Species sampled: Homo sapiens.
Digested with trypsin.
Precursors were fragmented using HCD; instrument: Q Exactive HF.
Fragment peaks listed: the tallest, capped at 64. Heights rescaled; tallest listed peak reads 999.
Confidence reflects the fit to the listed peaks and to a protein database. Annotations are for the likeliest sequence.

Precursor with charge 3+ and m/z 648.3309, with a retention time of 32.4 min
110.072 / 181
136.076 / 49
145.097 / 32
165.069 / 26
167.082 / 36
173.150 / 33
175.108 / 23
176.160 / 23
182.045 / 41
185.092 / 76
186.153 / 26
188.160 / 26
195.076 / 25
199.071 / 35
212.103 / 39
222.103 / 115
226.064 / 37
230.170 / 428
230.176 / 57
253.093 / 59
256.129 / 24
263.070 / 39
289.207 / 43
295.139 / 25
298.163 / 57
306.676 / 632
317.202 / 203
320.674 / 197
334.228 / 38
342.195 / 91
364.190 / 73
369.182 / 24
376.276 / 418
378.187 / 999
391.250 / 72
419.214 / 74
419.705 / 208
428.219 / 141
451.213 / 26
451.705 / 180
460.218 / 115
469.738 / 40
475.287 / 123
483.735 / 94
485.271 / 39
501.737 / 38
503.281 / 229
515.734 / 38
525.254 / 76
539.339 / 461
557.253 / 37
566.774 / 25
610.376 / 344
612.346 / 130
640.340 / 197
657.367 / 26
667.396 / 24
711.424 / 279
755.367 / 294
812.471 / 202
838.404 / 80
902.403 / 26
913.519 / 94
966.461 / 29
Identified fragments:
y1 +K[+229.1629]	376.276
y2 +Y	539.339
y3 +A	610.376
y4 +T	711.424
y5 +T	812.471
y6 +T	913.519
b1 +[+229.1629]-S	317.202
b2 +W	503.281
b3 +H	640.340
b3 2+	320.674
b4 +D	755.367
b4 2+	378.187
b5 +M[+15.9949]	902.403
b5 2+	451.705
b6 2+ +Q	515.734
b2-H2O	485.271
b4-H2O 2+	369.182
b5-CH4SO	838.404
b6-CH4SO	966.461
b7-H2O 2+	557.253
a1	289.207
a2	475.287
a3	612.346
int(HD)	253.093
int(DM[+15.9949])	263.070
immonium H	110.072
immonium Y	136.076
tag ion	230.170
What it could be:
#1 [+229.1629]-SWHDM[+15.9949]QTTTAYK[+229.1629]	secure
Mods: a TMT 6/10/11-plex tag on the N-terminus, oxidation on M5 and a TMT 6/10/11-plex tag on K12
Measured neutral mass: 1941.971 Da